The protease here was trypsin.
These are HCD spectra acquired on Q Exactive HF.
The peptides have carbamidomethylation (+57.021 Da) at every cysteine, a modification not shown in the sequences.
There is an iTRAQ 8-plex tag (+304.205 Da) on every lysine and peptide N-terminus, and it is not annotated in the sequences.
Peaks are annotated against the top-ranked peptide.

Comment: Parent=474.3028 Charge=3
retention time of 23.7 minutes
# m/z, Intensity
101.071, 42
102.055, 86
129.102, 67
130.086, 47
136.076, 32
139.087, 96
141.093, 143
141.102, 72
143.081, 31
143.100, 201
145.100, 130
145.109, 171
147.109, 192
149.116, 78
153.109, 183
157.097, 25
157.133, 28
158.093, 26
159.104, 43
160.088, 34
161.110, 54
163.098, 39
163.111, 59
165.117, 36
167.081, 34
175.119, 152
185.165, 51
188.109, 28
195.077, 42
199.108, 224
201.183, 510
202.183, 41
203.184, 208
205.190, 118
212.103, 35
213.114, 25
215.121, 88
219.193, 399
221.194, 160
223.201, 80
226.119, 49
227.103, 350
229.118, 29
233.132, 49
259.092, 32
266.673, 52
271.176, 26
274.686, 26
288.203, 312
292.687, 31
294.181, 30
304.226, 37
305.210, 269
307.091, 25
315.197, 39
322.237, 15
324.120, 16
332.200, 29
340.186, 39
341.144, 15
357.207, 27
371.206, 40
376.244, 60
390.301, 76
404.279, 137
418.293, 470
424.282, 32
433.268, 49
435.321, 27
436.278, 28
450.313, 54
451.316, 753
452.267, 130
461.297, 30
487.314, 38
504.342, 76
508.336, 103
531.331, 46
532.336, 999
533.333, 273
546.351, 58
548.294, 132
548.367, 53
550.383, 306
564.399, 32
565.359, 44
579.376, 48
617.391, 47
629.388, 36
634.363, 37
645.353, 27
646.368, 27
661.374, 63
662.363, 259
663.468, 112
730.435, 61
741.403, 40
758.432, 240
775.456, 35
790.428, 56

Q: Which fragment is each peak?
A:
451.316,y1
550.383,y2
663.468,y3
418.293,b1
532.336,b2
629.388,b3
758.432,b4
436.278,y5-18^2
741.403,b4-17
390.301,a1
504.342,a2
730.435,a4
340.186,int(PEI)
341.144,int(NPE)
102.055,imm(E)
305.210,cleaved tag

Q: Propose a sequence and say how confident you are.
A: LNPEIVK
Match confidence: very high
Runners-up: none